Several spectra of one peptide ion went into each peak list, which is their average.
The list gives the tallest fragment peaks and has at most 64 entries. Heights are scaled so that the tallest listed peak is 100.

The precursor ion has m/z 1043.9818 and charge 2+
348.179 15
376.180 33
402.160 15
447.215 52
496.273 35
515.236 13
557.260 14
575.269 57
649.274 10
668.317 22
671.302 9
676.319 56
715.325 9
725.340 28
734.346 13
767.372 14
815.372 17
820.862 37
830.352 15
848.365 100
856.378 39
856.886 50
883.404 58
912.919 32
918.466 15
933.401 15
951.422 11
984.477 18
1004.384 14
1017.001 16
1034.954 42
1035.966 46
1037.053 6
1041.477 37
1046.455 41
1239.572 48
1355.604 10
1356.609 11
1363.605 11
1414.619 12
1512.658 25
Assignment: DFLAQTGDPTGTGTGGDSVYK
Conf.: 99%
Modified residues: none
Formula: C89H135N23O35
Explained intensity: 78%
Bond coverage: 11 of 20
Stretches of unproven order: D1-F2, G7-D8, P9-T10, G11-T12, G13-T14, G16-D17, S18-K21
Identified fragments:
ion	m/z
b(8)+	848.365
y(9)+	883.404
b(5)+	575.269
b(6)+	676.319
b(4)+	447.215
y(18)++ isotope	856.886
y(13)+	1239.572
prec-H2O++	1034.954
b(10)+	1046.455
y(18)++	856.378
y(11)+	1041.477
y(17)++	820.862
y(4)+	496.273
b(3)+	376.180
y(19)++	912.919
y(7)+	725.340
y(16)+	1512.658
y(6)+	668.317
a(3)+	348.179
internal QTGD	402.160
b(8)-H2O+	830.352
b(5)-H2O+	557.260
internal PTGTGT	515.236
b(7)-H2O+	715.325

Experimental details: Sampled organism(s): Zea mays. Fragmentation used: CID.